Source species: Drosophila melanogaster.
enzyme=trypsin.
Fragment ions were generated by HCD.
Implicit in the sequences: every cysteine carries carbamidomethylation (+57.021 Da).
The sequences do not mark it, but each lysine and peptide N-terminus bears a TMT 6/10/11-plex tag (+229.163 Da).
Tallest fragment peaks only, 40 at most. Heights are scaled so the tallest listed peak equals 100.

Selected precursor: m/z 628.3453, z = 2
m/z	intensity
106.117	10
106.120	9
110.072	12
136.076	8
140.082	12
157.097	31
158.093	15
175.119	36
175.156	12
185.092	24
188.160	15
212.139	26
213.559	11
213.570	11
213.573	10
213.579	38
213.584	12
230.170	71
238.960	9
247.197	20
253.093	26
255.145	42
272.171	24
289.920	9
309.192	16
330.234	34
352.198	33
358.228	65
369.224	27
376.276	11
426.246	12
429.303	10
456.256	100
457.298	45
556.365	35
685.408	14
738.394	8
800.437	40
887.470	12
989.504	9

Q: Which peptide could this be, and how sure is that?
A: QVVEDSPPR (confidence 99%)

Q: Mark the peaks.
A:
int. SP-CO 157.097
y1-NH3 158.093
y1 175.119
int. SP 185.092
whole tag 230.170
y2-NH3 255.145
y2 272.171
a1 330.234
y3-NH3 352.198
b1 358.228
y3 369.224
a2 429.303
y4 456.256
b2 457.298
b3 556.365
b4 685.408
b5 800.437
b6 887.470

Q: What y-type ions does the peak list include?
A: y1, y2, y3 and y4.